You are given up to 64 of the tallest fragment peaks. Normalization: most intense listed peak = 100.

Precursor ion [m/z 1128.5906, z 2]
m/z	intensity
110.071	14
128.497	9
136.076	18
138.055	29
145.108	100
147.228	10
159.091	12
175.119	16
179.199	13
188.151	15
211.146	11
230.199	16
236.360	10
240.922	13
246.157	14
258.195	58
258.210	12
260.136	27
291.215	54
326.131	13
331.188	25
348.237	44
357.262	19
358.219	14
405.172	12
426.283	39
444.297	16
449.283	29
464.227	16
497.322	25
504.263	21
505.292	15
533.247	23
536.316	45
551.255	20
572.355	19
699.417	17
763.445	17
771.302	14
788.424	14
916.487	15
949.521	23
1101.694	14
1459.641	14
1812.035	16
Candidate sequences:
1. [iTRAQ4plex]-LVSAGTDGAVYEWNLSTGK[iTRAQ4plex] (0.99)
Modified residues: an iTRAQ 4-plex tag on the N-terminus and an iTRAQ 4-plex tag on K19; Elemental formula: C95[13C]6H158N24[15N]2O32; Theoretical neutral mass: 2255.1677 Da; Bonds covered: 12 of 18; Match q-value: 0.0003; Protein match: Cilia- and flagella-associated protein 57 (Cfap57, Q9D180); Protein positions: 526-544; Measured neutral mass: 2255.167 Da; Order not shown by the fragments: A4-G5, T6-D7, G8-A9, V10-E12, N14-L15
Peak identities:
110.071	14	?
128.497	9	?
136.076	18	imm Y
138.055	29	?
145.108	100	tag ion
147.228	10	?
159.091	12	imm W
175.119	16	?
179.199	13	?
188.151	15	?
211.146	11	?
230.199	16	a1
236.360	10	?
240.922	13	?
246.157	14	?
258.195	58	b1
258.210	12	?
260.136	27	?
291.215	54	y1
326.131	13	?
331.188	25	?
348.237	44	y2
357.262	19	b2
358.219	14	?
405.172	12	?
426.283	39	b3-H2O
444.297	16	b3
449.283	29	y3
464.227	16	?
497.322	25	b4-H2O
504.263	21	?
505.292	15	?
533.247	23	?
536.316	45	y4
551.255	20	?
572.355	19	b5
699.417	17	?
763.445	17	y6
771.302	14	?
788.424	14	b7
916.487	15	b9
949.521	23	y7
1101.694	14	?
1459.641	14	?
1812.035	16	?

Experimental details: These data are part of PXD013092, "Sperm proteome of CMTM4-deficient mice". The sample was prepared from Mus musculus. The sample: material: sperm; itraq mix: Cmtm4 knockout and wild type. Digestion was done with trypsin. Spectra were acquired on Q Exactive.